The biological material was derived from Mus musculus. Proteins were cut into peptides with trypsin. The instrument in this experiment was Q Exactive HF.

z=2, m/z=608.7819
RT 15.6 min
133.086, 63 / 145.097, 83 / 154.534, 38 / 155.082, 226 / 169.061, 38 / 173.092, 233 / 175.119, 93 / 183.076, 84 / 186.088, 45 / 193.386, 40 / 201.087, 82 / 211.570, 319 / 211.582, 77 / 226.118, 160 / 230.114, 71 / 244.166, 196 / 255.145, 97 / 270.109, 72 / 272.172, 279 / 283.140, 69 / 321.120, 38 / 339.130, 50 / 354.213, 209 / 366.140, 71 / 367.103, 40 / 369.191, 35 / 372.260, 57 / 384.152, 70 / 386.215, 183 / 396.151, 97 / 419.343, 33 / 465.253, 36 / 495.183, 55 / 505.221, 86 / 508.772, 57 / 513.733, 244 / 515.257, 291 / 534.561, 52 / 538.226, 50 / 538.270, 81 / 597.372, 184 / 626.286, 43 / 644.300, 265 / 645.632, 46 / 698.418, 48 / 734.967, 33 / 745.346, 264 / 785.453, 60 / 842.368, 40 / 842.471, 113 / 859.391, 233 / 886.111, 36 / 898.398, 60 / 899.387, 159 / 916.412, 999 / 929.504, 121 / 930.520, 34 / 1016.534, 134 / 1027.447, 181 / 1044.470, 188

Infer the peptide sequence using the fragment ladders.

In neutral form, the 2+ precursor at m/z 608.7819 has a mass of 1215.549 Da.

y ions read from the C-terminal end; the starting point is water plus a proton (19.018):
y1 175.119: +156.101 = R
y2 272.172: +97.053 = P
y3 386.215: +114.043 = N
y4 515.257: +129.042 = E
y5 644.300: +129.043 = E
y6 745.346: +101.046 = T
y7 859.391: +114.045 = N
y8 916.412: +57.021 = G
y9 1044.470: +128.058 = Q
From the last y ion to the intact peptide (MH+): 172.09 = a gap that fits A + T (order open)

Partial sequence: [172.09]QGNTEENPR.

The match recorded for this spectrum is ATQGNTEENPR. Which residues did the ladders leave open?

The gap of 172.09 is AT, calculated 172.085.
Whole peptide: calculated 1215.548 Da, measured 1215.549.

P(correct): 0.99
Identified fragments: y1 175.119, y2 272.172, y3 386.215, y4 515.257, y5 644.300, y6 745.346, y7 859.391, y8 916.412, y9 1044.470, b2 173.092, y2-NH3 255.145, y3-NH3 369.191, y5-H2O 626.286, y7-NH3 842.368, y8-H2O 898.398, y8-NH3 899.387, y9-NH3 1027.447, y9-H2O²⁺ 513.733, b2-H2O 155.082, b3-H2O 283.140, a2 145.097, internal QG 186.088, internal TQ 230.114
Looks chimeric with: EASSGSTPQKPK (2+, m/z 608.81): b2 201.087, y2 244.166, y3 372.260, y5 597.372, y6 698.418, y7 785.453, y8 842.471, y9 929.504, y10 1016.534